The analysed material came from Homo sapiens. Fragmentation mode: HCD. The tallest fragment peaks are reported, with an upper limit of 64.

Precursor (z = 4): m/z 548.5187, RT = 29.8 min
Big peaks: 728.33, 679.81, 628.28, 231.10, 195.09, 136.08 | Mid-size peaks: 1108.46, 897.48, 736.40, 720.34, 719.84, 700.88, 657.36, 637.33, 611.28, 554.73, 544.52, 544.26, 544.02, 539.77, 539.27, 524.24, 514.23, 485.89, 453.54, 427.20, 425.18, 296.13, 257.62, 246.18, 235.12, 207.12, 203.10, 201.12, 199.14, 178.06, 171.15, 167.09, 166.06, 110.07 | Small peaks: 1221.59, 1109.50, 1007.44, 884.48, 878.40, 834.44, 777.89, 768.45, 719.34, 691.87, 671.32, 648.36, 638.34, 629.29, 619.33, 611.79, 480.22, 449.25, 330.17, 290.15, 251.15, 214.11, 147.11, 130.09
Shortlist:
* GHTEVIVPHLTESYNSHRD (secure, 99%)
PTMs: none; Chemical formula: C94H143N29O32; Calculated mass: 2190.0454 Da; Mass error: +0.1 ppm; Bonds covered: 13 of 18; Source protein: Ubiquitin-like modifier-activating enzyme 6 (UBA6, A0AVT1); Protein positions: 598-616; Species: Homo sapiens; Order taken from the database: G1-H2, T11-Y14, R18-D19
Peak annotations: 110.07 imm H, 136.08 imm Y, 167.09 a2, 195.09 b2, 203.10 internal TE-28, 207.12 internal PH-28, 214.11 y3^2, 231.10 internal TE, 235.12 internal PH, 251.15 internal HL, 257.62 y4^2, 290.15 y2, 296.13 b3, 330.17 internal TEV, 425.18 b4, 427.20 y3, 449.25 internal PHLT, 453.54 y11^3, 485.89 y12^3, 514.23 y4, 524.24 b5, 544.02 precursor-18^4, 544.26 precursor-17^4, 544.52 precursor-17^4 isotope, 554.73 y9^2, 611.28 y10^2, 628.28 y5, 637.33 b6, 679.81 y11^2, 728.33 y12^2, 736.40 b7, 1108.46 y9